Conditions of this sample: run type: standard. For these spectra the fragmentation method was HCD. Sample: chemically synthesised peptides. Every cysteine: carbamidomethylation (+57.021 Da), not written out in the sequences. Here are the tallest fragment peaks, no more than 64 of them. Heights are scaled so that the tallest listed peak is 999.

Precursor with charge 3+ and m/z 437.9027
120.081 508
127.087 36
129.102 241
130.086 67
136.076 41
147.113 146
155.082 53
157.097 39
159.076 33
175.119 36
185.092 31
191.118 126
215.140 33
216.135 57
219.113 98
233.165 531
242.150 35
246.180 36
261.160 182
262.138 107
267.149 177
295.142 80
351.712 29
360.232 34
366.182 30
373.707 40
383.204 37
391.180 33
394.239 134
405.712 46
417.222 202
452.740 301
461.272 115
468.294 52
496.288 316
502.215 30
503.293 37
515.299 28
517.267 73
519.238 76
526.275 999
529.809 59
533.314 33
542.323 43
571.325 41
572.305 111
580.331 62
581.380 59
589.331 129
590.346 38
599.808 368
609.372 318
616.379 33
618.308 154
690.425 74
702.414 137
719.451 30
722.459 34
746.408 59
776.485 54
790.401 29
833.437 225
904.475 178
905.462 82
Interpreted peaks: 147.113 y1, 262.138 y2, 391.180 y3, 519.238 y4, 618.308 y5, 746.408 y6, 373.707 y6++, 833.437 y7, 417.222 y7++, 904.475 y8, 452.740 y8++, 526.275 y9++, 599.808 y10++, 261.160 b2, 129.102 y1-H2O, 130.086 y1-NH3, 502.215 y4-NH3, 517.267 b9-NH3++, 233.165 a2, 159.076 internal AS, 191.118 internal FA-CO, 216.135 internal SK, 219.113 internal FA, 267.149 internal FF-CO, 295.142 internal FF, 366.182 internal FFA, 120.081 imm F
Leading candidate: IFFASKVQEDK, 0.99
PTMs: none
Elemental formula: C61H94N14O18
Monoisotopic mass: 1310.6871 Da
Mass error: -0.6 ppm
Precursor neutral mass: 1310.686 Da
Order taken from the database: none
Another precursor seems to contribute: REPLILQSQVK, 3+, precursor 437.60. Ions: 246.180 y2, 383.204 b3, 461.272 y4, 496.288 b4, 589.331 y5, 609.372 b5, 702.414 y6, 722.459 b6